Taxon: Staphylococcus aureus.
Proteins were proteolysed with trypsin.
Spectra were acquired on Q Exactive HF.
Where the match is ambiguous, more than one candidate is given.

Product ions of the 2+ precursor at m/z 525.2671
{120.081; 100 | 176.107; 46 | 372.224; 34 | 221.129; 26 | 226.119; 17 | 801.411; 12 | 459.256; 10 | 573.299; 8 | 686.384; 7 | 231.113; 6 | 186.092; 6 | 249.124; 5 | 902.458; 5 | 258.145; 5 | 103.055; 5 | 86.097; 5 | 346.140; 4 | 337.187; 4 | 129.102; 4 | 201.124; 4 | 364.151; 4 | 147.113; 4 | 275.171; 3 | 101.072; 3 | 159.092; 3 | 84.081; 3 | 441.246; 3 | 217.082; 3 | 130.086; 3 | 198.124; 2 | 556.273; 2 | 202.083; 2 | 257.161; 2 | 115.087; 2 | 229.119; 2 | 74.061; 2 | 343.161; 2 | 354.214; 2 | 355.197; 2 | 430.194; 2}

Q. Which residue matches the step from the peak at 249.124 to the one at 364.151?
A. Gap: 115.027 | Match: aspartate (D) | Residue mass: 115.027

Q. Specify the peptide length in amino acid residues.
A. 9 residues long.

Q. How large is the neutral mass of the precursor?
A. Multiplying (m/z − 1.00728) by 2 gives a neutral mass of 1048.520 Da.

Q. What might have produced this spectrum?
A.
1) FTDLNSPQK	99%

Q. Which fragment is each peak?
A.
| m/z | ion |
|---|---|
| 120.081 | imm(F) |
| 372.224 | y3 |
| 221.129 | a2 |
| 226.119 | internal-PQ |
| 801.411 | y7 |
| 459.256 | y4 |
| 573.299 | y5 |
| 686.384 | y6 |
| 231.113 | b2-H2O |
| 249.124 | b2 |
| 902.458 | y8 |
| 258.145 | y2-NH3 |
| 86.097 | imm(L/I) |
| 346.140 | b3-H2O |
| 129.102 | y1-H2O |
| 201.124 | internal-DL-CO |
| 364.151 | b3 |
| 147.113 | y1 |
| 275.171 | y2 |
| 101.072 | imm(Q) |
| 84.081 | imm(K-NH3) |
| 441.246 | y4-H2O |
| 217.082 | internal-TD |
| 130.086 | y1-NH3 |
| 198.124 | internal-PQ-CO |
| 556.273 | y5-NH3 |
| 202.083 | internal-NS |
| 257.161 | y2-H2O |
| 229.119 | internal-DL |
| 74.061 | imm(T) |
| 343.161 | internal-DLN |
| 354.214 | y3-H2O |
| 355.197 | y3-NH3 |
| 430.194 | internal-DLNS |

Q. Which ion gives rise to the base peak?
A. m/z 120.081: imm(F), the immonium ion of phenylalanine.